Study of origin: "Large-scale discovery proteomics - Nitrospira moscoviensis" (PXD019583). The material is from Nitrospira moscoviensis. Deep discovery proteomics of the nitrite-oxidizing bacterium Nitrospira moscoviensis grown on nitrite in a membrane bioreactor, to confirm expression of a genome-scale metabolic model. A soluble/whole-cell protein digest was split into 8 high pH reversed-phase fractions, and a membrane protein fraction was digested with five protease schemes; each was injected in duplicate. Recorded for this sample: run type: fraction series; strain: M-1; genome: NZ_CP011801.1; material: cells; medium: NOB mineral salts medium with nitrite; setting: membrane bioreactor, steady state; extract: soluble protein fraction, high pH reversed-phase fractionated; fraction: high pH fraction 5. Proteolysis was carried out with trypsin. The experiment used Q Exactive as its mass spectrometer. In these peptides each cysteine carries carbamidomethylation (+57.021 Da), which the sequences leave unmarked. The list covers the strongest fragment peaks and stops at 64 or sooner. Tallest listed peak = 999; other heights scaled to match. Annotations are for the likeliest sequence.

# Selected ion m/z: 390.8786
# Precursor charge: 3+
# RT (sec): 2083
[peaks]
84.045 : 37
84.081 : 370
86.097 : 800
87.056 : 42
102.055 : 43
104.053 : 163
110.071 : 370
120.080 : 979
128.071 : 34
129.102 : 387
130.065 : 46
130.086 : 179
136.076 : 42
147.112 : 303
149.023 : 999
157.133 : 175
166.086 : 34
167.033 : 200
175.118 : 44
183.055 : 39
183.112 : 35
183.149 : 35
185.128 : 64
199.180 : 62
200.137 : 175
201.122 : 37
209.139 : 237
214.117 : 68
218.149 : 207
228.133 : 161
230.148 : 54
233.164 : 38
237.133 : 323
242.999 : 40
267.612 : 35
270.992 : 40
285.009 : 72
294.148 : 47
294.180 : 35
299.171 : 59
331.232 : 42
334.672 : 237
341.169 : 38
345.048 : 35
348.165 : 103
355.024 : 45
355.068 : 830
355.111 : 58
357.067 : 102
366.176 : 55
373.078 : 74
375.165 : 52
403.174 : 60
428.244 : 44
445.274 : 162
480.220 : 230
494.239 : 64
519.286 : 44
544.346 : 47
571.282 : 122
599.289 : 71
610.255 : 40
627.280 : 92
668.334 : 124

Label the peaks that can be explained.
147.112 y1 +K | 218.149 y2 +A | 331.232 y3 +L | 445.274 y4 +N | 544.346 y5 +V | 237.133 b2 +HV | 366.176 b3 +E | 480.220 b4 +N | 627.280 b5 +F | 129.102 y1-H2O | 130.086 y1-NH3 | 200.137 y2-H2O | 201.122 y2-NH3 | 428.244 y4-NH3 | 348.165 b3-H2O | 610.255 b5-NH3 | 209.139 a2 | 599.289 a5 | 157.133 LA-CO internal | 185.128 LA internal | 214.117 VN internal | 228.133 NL internal | 299.171 NLA internal | 84.045 imm E-H2O | 84.081 imm K-NH3 | 86.097 imm L/I | 87.056 imm N | 102.055 imm E | 110.071 imm H | 120.080 imm F

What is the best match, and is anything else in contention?
HVENFVNLAK - 0.99

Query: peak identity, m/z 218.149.
At m/z 218.149 the ion is y2, which denotes the last 2 residues (AK), charge 1+.

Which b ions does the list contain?
b2, b3, b4 and b5.